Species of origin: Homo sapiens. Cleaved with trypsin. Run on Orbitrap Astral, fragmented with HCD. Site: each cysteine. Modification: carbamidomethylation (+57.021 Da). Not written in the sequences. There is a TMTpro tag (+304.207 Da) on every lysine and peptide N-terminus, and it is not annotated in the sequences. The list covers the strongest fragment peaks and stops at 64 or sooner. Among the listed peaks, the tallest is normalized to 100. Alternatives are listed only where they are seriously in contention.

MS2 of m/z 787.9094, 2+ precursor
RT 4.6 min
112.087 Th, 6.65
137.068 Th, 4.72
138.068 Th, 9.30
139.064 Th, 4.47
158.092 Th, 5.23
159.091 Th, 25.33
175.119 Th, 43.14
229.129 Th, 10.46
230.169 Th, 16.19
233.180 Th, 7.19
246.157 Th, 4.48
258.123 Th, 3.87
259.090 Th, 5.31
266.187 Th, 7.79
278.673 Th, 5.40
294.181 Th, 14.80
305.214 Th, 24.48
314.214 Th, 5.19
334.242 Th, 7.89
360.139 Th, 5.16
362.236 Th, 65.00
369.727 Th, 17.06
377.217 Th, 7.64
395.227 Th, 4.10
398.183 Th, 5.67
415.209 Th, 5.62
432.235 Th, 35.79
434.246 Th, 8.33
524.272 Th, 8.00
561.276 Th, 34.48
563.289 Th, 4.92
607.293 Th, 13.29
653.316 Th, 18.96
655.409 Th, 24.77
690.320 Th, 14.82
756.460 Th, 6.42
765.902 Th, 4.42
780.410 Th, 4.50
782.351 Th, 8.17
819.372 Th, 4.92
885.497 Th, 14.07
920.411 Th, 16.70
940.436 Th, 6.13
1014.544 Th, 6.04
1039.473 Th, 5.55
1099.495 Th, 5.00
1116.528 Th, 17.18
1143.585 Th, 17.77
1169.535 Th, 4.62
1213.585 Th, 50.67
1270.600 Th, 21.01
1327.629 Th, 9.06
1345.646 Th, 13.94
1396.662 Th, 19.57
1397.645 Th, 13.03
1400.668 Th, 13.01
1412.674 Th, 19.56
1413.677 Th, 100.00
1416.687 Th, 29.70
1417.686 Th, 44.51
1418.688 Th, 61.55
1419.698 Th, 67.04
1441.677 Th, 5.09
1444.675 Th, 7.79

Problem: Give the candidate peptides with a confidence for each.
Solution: GPPVTEEEWAR
P(correct): 0.99

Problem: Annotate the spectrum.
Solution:
112.09  immonium R-NH3
158.09  y1-NH3+
159.09  immonium W
175.12  y1+
229.13  y2-NH3+
246.16  y2+
294.18  internal-PPV
305.21  whole tag
334.24  a1+
360.14  internal-TEE
362.24  b1+
395.23  internal-PPVT
415.21  y3-NH3+
432.24  y3+
524.27  internal-PPVTE
561.28  y4+
607.29  y10++
653.32  internal-PPVTEE
655.41  b4+
690.32  y5+
756.46  b5+
819.37  y6+
885.50  b6+
920.41  y7+
1014.54  b7+
1099.50  y9-NH3+
1116.53  y9+
1143.59  b8+
1213.59  y10+

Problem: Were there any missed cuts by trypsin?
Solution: The peptide contains none.